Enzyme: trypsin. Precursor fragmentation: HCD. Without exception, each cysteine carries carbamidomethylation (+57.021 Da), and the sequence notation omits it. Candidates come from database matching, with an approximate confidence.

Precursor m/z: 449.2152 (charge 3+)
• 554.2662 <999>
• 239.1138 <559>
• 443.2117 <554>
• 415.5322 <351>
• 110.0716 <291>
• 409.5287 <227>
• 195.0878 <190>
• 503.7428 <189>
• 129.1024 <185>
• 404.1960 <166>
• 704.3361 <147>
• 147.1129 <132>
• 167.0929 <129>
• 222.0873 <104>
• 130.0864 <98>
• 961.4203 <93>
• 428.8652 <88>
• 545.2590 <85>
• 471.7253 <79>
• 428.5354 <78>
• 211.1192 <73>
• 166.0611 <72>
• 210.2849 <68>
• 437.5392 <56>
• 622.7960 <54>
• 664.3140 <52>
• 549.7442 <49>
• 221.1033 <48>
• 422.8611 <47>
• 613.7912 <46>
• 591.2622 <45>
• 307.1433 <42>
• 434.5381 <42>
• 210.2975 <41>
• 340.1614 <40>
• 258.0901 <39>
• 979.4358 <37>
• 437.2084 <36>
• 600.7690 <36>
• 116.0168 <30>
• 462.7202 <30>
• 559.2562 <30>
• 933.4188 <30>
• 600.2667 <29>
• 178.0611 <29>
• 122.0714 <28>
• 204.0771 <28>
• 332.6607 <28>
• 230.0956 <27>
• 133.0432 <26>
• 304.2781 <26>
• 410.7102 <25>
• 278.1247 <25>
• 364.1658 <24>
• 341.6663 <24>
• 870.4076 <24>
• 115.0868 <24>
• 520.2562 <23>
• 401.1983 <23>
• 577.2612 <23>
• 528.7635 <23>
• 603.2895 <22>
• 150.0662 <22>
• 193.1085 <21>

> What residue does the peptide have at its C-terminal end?
K, lysine.

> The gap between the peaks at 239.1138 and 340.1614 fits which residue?
The gap amounts to 101.0476; the matching residue is threonine (T) at residue mass 101.0477.

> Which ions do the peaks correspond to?
110.07: imm. H, 129.10: y1-H2O, 130.09: y1-NH3, 133.04: imm. C(cam), 147.11: y1, 211.12: a2, 221.10: b2-H2O, 230.10: internal PC-CO, 239.11: b2, 258.09: internal PC, 307.14: y2, 332.66: y5^2+, 340.16: b3, 341.67: b6^2+, 404.20: y3, 410.71: y6^2+, 415.53: y10^3+, 443.21: p-H2O^3+, 462.72: b8-H2O^2+, 471.73: b8^2+, 503.74: y8^2+, 520.26: b9^2+, 545.26: y9-H2O^2+, 554.27: y9^2+, 591.26: b10-H2O^2+, 600.27: b10^2+, 600.77: b10^2+ isotope, 613.79: y10-H2O^2+, 622.80: y10^2+, 664.31: y5

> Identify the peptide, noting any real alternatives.
THTGERPYPCK
Est. probability: 99%